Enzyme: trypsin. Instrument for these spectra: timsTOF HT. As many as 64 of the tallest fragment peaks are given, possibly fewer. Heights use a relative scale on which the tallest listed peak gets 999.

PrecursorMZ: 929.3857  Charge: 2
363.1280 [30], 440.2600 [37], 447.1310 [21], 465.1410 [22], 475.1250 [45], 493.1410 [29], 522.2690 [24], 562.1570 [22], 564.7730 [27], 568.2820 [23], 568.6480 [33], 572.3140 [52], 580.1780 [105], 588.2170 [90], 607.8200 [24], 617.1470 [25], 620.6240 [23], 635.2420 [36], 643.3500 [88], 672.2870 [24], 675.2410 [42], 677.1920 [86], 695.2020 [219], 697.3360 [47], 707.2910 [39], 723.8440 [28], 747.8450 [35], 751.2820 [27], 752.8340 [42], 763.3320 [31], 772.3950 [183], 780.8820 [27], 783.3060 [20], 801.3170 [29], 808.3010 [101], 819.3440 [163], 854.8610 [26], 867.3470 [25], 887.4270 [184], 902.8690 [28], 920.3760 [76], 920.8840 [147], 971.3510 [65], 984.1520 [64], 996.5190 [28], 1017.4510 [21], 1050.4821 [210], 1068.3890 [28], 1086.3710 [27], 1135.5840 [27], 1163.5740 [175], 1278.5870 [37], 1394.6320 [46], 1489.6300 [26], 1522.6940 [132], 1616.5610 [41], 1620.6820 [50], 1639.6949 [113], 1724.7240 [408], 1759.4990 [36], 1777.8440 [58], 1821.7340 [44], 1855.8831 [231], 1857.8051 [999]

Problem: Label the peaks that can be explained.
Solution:
440.26	b4-H2O
447.13	y4-H2O
465.14	y4
562.16	y5-H2O
572.31	b5
580.18	y5
643.35	b6
677.19	y6-H2O
695.20	y6
752.83	b13-H2O(2+)
772.40	b7
819.34	b14(2+)
887.43	b8
920.38	p-H2O(2+)
920.88	p-NH3(2+)
971.35	y8
1050.48	b9
1086.37	y9
1163.57	b10
1278.59	b11
1522.69	b13
1620.68	b14-NH3
1724.72	b15

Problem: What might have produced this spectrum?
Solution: {"RTLSNAEDYLDDEDSD": "near certain"}